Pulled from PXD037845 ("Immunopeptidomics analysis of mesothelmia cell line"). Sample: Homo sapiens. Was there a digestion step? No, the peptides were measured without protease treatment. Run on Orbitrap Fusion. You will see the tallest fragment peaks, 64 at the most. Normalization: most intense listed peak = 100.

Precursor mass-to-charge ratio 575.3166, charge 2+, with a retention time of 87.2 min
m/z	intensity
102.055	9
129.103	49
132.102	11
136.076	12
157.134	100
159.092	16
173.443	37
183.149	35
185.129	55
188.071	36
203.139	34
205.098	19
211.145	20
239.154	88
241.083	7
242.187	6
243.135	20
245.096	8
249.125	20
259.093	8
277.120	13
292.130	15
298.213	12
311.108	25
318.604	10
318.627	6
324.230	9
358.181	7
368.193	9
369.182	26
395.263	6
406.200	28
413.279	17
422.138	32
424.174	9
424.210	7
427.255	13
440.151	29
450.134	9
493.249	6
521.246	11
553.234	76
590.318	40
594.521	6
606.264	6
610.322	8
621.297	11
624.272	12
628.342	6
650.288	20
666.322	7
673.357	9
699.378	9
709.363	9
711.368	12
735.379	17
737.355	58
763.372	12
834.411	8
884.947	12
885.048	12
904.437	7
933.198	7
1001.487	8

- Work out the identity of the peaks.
  y2 at 203.14, y4 at 413.28, b2 at 185.13, b3 at 298.21, b4 at 427.26, b5 at 590.32, b6 at 737.36, b7 at 834.41, y4-H2O at 395.26, b6-CH4SO at 673.36, a2 at 157.13, a6 at 709.36, internal PLL at 324.23, internal M(ox)PL at 358.18, internal IEY at 406.20, internal EYM(ox)-H2O at 422.14, internal EYM(ox) at 440.15, internal YM(ox)PL at 521.25, internal IEYM(ox) at 553.23, immonium E at 102.06, immonium Y at 136.08

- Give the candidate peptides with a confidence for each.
  1) AIIEYM(ox)PLLA (prob. 99%)

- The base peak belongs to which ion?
  m/z 157.134 is identified as a2, representing the first 2 residues (AI), charge 1+, minus CO.

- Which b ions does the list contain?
  b2, b3, b4, b5, b6 and b7.